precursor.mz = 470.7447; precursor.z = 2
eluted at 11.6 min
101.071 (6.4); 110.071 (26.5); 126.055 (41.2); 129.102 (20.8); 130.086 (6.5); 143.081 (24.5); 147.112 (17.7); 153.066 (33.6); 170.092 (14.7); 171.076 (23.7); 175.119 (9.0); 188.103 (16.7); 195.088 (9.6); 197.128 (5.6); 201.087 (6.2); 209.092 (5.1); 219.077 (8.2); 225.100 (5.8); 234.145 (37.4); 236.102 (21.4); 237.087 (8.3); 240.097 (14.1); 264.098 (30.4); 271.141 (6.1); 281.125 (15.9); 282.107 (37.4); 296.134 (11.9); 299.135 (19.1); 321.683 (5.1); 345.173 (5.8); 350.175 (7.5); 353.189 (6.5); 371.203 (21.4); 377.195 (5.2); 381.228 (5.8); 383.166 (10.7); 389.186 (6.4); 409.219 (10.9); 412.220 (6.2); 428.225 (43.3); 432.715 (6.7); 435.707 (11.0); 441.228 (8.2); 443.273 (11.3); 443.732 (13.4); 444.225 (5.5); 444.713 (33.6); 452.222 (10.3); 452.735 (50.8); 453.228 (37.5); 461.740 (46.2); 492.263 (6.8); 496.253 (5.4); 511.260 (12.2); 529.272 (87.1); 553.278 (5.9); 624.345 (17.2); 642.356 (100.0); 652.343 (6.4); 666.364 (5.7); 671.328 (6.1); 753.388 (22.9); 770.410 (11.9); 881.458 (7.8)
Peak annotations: 147.11 = y1, 234.15 = y2, 371.20 = y3, 428.23 = y4, 529.27 = y5, 642.36 = y6, 321.68 = y6²⁺, 770.41 = y7, 171.08 = b1, 299.14 = b2, 412.22 = b3, 129.10 = y1-H2O, 130.09 = y1-NH3, 353.19 = y3-H2O, 511.26 = y5-H2O, 624.35 = y6-H2O, 753.39 = y7-NH3, 377.20 = y7-NH3²⁺, 281.13 = b2-H2O, 282.11 = b2-NH3, 345.17 = b6-H2O²⁺, 143.08 = a1, 271.14 = a2, 461.74 = p-H2O²⁺, 195.09 = internal-GH, 225.10 = internal-HS, 296.13 = internal-TGH, 383.17 = internal-TGHS, 409.22 = internal-LTGH, 101.07 = immonium Q, 110.07 = immonium H
Best match: [+42.0106]-QQLTGHSK
Certainty: 99%
Formula: C39H65N13O14
Precursor error: -2.7 ppm
Intensity explained: 59%
Organism: Homo sapiens

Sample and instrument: In terms of species, the sample is from Homo sapiens. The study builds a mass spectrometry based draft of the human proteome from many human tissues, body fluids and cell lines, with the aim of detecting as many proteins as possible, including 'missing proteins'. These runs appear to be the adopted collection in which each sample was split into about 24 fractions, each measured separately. Protein digestion was performed with trypsin. Spectra were acquired by HCD fragmentation.